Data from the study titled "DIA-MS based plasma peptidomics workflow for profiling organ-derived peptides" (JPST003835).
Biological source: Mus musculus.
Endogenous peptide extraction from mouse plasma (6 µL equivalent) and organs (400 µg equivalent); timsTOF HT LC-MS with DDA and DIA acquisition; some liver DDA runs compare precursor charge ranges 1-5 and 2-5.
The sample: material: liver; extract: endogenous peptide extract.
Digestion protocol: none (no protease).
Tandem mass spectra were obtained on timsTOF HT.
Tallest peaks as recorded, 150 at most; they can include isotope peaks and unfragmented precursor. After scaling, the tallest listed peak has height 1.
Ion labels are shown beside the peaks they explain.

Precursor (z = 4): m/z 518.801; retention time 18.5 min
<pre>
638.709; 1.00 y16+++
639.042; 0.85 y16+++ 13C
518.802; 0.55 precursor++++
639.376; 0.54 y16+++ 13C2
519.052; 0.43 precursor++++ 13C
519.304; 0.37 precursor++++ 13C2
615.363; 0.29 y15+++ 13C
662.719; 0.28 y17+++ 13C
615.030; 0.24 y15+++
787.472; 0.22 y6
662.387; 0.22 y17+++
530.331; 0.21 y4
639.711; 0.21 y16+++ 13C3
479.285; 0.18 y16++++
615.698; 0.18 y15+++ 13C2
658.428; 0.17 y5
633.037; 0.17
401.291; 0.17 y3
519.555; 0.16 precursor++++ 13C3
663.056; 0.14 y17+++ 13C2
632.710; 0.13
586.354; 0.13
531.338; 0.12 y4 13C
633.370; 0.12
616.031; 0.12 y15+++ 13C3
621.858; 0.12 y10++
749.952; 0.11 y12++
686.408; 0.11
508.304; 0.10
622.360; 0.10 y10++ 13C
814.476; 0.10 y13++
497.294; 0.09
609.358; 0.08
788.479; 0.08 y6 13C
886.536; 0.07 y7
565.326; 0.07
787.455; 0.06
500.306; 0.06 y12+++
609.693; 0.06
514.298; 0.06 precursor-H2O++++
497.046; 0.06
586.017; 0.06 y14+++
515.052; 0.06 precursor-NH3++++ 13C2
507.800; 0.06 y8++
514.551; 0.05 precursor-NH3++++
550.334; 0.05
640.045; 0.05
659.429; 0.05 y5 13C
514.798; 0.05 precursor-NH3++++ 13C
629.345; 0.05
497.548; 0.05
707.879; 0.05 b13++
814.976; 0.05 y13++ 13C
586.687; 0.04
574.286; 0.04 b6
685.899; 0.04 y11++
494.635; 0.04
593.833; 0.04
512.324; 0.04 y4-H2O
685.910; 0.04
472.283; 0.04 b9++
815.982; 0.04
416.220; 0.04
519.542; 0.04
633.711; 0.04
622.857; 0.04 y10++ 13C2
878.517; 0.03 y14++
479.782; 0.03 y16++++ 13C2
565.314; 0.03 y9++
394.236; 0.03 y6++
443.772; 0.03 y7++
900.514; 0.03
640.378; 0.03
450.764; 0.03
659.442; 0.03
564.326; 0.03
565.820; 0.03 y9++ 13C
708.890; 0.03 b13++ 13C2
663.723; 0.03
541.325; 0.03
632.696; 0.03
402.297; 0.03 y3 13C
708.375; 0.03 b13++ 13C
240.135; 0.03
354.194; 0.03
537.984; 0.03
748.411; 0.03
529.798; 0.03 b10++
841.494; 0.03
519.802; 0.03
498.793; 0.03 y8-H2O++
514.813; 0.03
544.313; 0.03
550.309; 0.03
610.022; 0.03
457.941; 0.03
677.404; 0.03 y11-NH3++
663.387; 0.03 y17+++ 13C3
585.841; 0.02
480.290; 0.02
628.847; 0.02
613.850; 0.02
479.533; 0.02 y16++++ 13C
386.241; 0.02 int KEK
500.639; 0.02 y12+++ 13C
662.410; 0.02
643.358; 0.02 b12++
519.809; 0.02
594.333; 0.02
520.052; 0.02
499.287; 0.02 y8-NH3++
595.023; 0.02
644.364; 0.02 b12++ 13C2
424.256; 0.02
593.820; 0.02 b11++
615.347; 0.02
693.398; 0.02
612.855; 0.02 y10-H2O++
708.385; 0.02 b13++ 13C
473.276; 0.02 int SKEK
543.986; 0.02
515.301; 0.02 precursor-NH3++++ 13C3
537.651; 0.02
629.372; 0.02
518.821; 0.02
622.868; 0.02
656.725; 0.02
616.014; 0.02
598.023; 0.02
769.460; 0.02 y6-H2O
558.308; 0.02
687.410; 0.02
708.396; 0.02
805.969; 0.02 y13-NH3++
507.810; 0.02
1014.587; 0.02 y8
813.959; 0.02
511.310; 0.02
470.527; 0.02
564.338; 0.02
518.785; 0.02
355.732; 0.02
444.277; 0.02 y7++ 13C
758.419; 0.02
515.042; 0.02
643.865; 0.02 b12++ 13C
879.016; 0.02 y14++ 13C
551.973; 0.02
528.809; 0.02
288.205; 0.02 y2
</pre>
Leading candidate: SAASKEKKLDQVEKELLR 99%
Chemical formula: C89H158N26O30
Monoisotopic mass: 2071.1637 Da
Matched intensity: 75%
Bond coverage: 16 of 17
Source protein: ATP synthase peripheral stalk subunit OSCP, mitochondrial (Atp5po, Q9DB20)
Position in protein: 47-64
Protein's organism: Mus musculus
Observed mass: 2071.175 Da